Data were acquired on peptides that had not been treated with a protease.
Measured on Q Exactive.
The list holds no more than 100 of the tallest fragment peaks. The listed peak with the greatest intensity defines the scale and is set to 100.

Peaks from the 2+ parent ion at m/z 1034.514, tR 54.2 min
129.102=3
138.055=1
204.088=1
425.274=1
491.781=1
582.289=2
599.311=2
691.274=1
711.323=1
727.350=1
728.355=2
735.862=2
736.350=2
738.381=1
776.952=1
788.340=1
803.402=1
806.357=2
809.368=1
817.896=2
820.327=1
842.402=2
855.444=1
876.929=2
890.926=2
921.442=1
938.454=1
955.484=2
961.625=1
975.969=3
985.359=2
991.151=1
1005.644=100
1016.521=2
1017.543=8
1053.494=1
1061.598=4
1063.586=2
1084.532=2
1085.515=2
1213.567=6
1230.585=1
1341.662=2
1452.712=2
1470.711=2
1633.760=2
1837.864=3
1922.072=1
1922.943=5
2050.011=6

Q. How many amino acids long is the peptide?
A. 17 amino acid residues.

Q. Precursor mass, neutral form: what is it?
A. It comes to 2067.013 Da, via (m/z − 1.00728) × 2.

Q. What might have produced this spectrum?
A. KNENLENLEEKEYFGIV
Estimated confidence: 99%

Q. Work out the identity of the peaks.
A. y7 855.444; b5 599.311; b6 728.355; b7 842.402; b8 955.484; b9 1084.532; b10 1213.567; b11 1341.662; b12 1470.711; b12^2 735.862; b13 1633.760; b14^2 890.926; b15 1837.864; b16^2 975.969; b5-NH3 582.289; b6-NH3 711.323; b8-NH3 938.454; b12-H2O 1452.712; b12-NH3^2 727.350

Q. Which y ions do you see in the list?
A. y7.

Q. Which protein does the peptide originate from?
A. Glycoprotein integral membrane protein 1 (GINM1, Q9NU53), residues 94 to 110.

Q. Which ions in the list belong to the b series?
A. b5, b6, b7, b8, b9, b10, b11, b12, b13, b14, b15 and b16.

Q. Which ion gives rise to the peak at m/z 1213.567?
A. The peak at m/z 1213.567 is b10: the first 10 residues (KNENLENLEE), charge 1+.